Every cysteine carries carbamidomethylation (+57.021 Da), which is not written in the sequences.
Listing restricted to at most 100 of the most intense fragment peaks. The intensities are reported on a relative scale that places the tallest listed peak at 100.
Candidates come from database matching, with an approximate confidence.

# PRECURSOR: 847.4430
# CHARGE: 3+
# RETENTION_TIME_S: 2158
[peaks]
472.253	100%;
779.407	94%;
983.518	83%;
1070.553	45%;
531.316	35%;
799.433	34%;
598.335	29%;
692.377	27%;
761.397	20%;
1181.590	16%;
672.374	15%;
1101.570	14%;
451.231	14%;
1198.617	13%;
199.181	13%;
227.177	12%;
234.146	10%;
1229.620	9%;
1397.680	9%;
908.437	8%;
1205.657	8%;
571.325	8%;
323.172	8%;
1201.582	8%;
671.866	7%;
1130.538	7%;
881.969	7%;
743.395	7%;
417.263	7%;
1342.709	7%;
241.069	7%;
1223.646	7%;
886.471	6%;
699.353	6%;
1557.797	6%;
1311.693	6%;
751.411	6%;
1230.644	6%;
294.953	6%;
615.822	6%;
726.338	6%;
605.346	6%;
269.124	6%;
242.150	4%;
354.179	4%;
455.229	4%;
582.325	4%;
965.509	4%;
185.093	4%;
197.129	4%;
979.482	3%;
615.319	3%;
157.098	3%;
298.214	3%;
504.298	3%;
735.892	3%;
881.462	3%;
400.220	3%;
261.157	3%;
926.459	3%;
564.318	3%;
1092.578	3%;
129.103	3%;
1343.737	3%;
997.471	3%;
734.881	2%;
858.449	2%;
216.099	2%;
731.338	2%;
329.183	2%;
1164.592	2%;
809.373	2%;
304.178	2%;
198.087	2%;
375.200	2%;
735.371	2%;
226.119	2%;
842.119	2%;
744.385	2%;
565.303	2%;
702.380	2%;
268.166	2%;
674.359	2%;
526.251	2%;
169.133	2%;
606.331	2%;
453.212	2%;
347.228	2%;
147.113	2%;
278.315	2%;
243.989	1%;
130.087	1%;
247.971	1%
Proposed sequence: RFLSTSSPPQQLQSPSPGNPSLSK
Reliability: confident
Modifications: none
Share of listed intensity explained: 62%
Backbone bonds with an ion: 18 of 23
From protein: Zinc finger CCHC domain-containing protein 14 (ZCCHC14, Q8WYQ9)
Species: Homo sapiens
Neutral mass: 2539.307 Da
Order not fixed by the main ion series: R1-F2, P8-Q10, G18-N19, P20-S21
Annotated peaks: y1-H2O (129.103); y1-NH3 (130.087); y1 (147.113); internal SP-CO (157.098); internal SP (185.093); internal QS-H2O (198.087); internal QS (216.099); internal PQ (226.119); y2 (234.146); internal QL (242.150); internal PGN (269.124); b2 (304.178); internal PPQ (323.172); internal LQS (329.183); y3 (347.228); internal PQQ (354.179); y8²⁺ (400.220); b3 (417.263); internal PPQQ (451.231); internal PSPGN (453.212); b4 (504.298); y5 (531.316); internal PPQQL (564.318); b5 (605.346); b11²⁺ (615.319); b12²⁺ (671.866); b6-H2O (674.359); b6 (692.377); y7 (702.380); b13²⁺ (735.892); a7 (751.411); b7-H2O (761.397); b7 (779.407); y8 (799.433); b8-H2O (858.449); y17²⁺ (881.462); y9 (886.471); y10-H2O (965.509); y10 (983.518); y11 (1070.553); b10 (1101.570); y12-NH3 (1181.590); y12 (1198.617); b11 (1229.620); y13 (1311.693); b12 (1342.709); b14 (1557.797)

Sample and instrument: The sample was taken from Homo sapiens. The digest was prepared with trypsin. The technique used to fragment the peptides was HCD.